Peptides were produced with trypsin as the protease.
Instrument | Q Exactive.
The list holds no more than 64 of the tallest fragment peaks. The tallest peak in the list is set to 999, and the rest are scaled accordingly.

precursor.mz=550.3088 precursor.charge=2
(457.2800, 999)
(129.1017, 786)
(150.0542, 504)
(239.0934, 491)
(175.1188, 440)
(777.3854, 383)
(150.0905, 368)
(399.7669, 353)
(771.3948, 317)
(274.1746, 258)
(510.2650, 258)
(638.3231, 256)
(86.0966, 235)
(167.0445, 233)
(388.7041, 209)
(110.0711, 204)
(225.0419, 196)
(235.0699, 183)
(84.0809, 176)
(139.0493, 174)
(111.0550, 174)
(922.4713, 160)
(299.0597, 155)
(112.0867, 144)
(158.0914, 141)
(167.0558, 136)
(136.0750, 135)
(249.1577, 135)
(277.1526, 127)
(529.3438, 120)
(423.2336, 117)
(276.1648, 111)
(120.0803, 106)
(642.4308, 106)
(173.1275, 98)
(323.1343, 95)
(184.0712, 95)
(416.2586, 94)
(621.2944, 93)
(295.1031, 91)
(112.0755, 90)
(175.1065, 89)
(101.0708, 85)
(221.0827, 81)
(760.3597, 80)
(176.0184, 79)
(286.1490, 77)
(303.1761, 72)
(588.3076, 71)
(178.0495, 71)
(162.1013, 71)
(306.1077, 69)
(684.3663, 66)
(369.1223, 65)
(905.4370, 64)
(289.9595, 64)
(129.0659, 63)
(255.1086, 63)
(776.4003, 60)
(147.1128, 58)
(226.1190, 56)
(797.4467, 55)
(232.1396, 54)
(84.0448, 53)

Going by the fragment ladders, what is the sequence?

Neutral mass 1098.603 Da (precursor m/z 550.3088, 2+).

y ladder, starting at 19.018 for water plus a proton, read from the C-terminus:
y1 175.1188: +156.1010 = R
y2 232.1396: +57.0208 = G
y3 303.1761: +71.0365 = A
y4 416.2586: +113.0825 = L/I
y5 529.3438: +113.0852 = L/I
y6 642.4308: +113.0870 = L/I
Gap from the last y ion to MH+: 457.18 = an unread stretch

The b series goes from the N-terminus, and its starting value is a proton (1.007):
b 684.3663: +683.3590 = an unread stretch
b 797.4467: +113.0804 = L/I
Step from the last b ion to MH+ less water: 284.15 = possibly Q + R (order not shown)

These steps get as far as [457.18 Da]LLLAGR, leaving the gaps open. L = Leu or Ile.

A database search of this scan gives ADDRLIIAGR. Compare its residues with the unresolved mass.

Gap 457.18 -> ADDR (457.192)
Total: 1098.615 Da calculated, 1098.603 Da from the precursor.

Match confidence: fairly confident
Annotated peaks: 175.1188 y_1 | 232.1396 y_2 | 303.1761 y_3 | 416.2586 y_4 | 529.3438 y_5 | 642.4308 y_6 | 399.7669 y_7^2 | 457.2800 y_8^2 | 286.1490 b_5^2 | 684.3663 b_6 | 797.4467 b_7 | 158.0914 y_1-NH3 | 86.0966 Imm-L/I | 112.0867 Imm-R-NH3